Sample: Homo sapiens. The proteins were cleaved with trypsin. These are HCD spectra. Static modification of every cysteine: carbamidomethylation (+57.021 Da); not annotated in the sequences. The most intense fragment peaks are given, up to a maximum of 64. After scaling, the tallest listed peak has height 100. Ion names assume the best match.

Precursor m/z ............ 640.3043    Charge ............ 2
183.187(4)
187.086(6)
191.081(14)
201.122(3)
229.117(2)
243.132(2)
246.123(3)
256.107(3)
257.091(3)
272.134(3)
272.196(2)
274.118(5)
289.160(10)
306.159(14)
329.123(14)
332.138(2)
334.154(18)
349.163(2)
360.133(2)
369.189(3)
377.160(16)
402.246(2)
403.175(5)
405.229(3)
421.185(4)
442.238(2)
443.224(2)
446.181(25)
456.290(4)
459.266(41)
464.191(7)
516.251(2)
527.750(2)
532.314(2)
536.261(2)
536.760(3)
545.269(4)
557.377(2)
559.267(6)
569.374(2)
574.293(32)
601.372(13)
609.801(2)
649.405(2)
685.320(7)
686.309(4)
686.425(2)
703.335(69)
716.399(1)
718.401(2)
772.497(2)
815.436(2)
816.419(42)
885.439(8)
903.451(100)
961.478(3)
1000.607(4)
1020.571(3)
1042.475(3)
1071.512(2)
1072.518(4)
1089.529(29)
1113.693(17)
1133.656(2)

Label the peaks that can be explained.
- y2, 289.16
- y3, 402.25
- y4, 459.27
- y5, 574.29
- y6, 703.34
- y7, 816.42
- y8, 903.45
- y9, 1089.53
- y9^2, 545.27
- b1, 191.08
- b2, 377.16
- b3, 464.19
- y2-NH3, 272.13
- y4-NH3, 442.24
- y6-H2O, 685.32
- y6-NH3, 686.31
- y8-H2O, 885.44
- y8-H2O^2, 443.22
- y9-H2O, 1071.51
- y9-H2O^2, 536.26
- y9-NH3^2, 536.76
- b3-H2O, 446.18
- b4-H2O, 559.27
- a2, 349.16
- SL internal, 201.12
- LE internal, 243.13
- WS-CO internal, 246.12
- WS-H2O internal, 256.11
- WS internal, 274.12

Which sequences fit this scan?
1. [Carbamyl]-FWSLEDGLNR (confidence 0.99)

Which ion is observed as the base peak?
Ion: y8. m/z: 903.451. Corresponds to the last 8 residues (SLEDGLNR), charge 1+.

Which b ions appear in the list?
b1, b2 and b3.

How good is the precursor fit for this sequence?
Calc. m/z 640.3069, error -4.1 ppm.